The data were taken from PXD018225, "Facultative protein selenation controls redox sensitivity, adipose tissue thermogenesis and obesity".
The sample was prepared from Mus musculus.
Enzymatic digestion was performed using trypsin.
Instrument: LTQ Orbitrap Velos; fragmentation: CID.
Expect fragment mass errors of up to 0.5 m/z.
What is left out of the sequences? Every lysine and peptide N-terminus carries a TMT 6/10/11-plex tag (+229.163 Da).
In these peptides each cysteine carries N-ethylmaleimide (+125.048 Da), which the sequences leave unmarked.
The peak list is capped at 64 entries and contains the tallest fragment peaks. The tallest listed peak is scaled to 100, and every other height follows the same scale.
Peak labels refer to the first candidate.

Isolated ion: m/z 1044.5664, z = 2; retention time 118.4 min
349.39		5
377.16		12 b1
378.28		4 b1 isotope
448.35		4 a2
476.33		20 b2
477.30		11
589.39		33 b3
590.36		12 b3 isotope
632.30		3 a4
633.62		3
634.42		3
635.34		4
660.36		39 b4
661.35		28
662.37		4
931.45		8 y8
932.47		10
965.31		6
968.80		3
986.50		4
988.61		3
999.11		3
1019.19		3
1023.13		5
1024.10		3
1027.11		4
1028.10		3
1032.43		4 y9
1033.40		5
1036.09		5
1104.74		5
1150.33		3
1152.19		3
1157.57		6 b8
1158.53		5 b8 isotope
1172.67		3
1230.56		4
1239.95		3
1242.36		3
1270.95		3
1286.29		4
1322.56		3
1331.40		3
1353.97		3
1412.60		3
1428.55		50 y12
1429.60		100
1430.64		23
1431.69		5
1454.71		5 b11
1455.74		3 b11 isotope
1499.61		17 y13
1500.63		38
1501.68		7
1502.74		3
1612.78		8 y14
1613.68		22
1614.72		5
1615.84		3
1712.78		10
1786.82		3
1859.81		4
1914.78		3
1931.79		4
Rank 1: FVLAPCATPAEAFIQR, very high
Modifications: only the fixed ones; Formula: C94[13C]4H151N22[15N]O25S; Theoretical neutral mass: 2087.1077 Da; Matched intensity: 38%; Backbone bonds with an ion: 7 of 15; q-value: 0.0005; Protein match: Protein arginine methyltransferase NDUFAF7, mitochondrial (Ndufaf7, Q9CWG8); Organism: Mus musculus; Neutral mass: 2087.118 Da; Residues the ladder does not order: P5-A7, P9-E11, A12-R16